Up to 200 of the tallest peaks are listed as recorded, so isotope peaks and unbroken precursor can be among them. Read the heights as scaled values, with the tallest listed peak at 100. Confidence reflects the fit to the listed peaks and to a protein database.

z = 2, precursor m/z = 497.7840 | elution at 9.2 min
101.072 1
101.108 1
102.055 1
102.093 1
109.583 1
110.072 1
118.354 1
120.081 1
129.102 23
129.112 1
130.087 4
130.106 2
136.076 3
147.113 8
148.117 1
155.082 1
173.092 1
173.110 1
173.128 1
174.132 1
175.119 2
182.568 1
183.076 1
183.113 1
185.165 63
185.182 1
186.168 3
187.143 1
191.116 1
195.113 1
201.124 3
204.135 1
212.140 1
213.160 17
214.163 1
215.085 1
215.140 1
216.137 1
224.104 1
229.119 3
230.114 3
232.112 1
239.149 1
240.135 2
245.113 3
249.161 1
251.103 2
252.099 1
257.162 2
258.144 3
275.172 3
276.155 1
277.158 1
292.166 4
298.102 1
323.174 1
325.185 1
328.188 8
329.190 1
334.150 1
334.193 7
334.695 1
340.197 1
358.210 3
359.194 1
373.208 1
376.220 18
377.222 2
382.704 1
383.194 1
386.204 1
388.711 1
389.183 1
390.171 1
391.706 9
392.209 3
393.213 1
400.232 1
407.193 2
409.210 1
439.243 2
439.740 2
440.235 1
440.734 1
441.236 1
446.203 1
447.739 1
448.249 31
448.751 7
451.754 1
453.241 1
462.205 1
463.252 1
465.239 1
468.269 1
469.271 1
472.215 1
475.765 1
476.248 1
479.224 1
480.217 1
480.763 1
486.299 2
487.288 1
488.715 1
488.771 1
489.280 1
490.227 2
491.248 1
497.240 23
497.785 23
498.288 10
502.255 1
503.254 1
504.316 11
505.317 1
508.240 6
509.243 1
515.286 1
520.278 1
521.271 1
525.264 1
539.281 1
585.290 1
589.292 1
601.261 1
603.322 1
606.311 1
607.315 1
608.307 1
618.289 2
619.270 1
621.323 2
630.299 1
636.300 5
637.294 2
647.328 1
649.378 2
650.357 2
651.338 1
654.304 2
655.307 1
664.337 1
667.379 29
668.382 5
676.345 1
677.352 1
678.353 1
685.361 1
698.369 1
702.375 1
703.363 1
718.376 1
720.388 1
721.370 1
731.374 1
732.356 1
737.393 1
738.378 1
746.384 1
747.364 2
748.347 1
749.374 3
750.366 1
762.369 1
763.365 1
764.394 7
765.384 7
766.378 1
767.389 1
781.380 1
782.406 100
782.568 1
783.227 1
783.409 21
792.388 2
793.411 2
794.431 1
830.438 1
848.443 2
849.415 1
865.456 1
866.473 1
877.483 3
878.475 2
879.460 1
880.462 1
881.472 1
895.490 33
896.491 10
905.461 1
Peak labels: 147.11 y1 +K, 275.17 y2 +Q, 376.22 y3 +T, 504.32 y4 +K, 667.38 y5 +Y, 334.19 y5++, 782.41 y6 +D, 391.71 y6++, 895.49 y7 +L, 448.25 y7++, 213.16 b2 +VL, 328.19 b3 +D, 491.25 b4 +Y, 720.39 b6 +KT, 129.10 y1-H2O, 130.09 y1-NH3, 257.16 y2-H2O, 258.14 y2-NH3, 358.21 y3-H2O, 359.19 y3-NH3, 486.30 y4-H2O, 487.29 y4-NH3, 650.36 y5-NH3, 325.19 y5-H2O++, 764.39 y6-H2O, 765.38 y6-NH3, 382.70 y6-H2O++, 383.19 y6-NH3++, 877.48 y7-H2O, 439.24 y7-H2O++, 703.36 b6-NH3, 830.44 b7-H2O, 185.17 a2, 463.25 a4, 497.79 prec++, 201.12 int(LD-CO), 229.12 int(LD), 230.11 int(TQ), 292.17 int(YK), 393.21 int(YKT), 407.19 int(DYK), 508.24 int(DYKT), 520.28 int(LDYK), 521.27 int(YKTQ), 101.07 immonium Q, 101.11 immonium K, 136.08 immonium Y, 130.11 y1-H2O isotope, 148.12 y1 isotope, 186.17 a2 isotope, 214.16 b2 isotope, 329.19 b3 isotope, 334.70 y5++ isotope, 377.22 y3 isotope, 392.21 y6++ isotope, 448.75 y7++ isotope, 498.29 prec++ isotope, 505.32 y4 isotope, 509.24 int(DYKT) isotope, 668.38 y5 isotope, 783.41 y6 isotope, 896.49 y7 isotope
Peptide call: VLDYKTQK - firm
Modified residues: none; Chemical formula: C45H75N11O14; Precursor error: +4.0 ppm; Matched intensity: 78%; Neutral mass: 993.553 Da; Order not shown by the fragments: none

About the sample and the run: Species in the dataset: Nitratidesulfovibrio vulgaris str. Hildenborough and Methanococcus maripaludis S2. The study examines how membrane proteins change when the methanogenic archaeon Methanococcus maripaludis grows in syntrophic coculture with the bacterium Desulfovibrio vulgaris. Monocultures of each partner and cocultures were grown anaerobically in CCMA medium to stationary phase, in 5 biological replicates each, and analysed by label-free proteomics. Sample conditions: treatment: monoculture; material: whole cells; medium: CCMA medium, anaerobic, 37 °C; time: stationary phase. Proteins were proteolysed with trypsin. Instrument used: Orbitrap Exploris 480. Fragmentation used: HCD.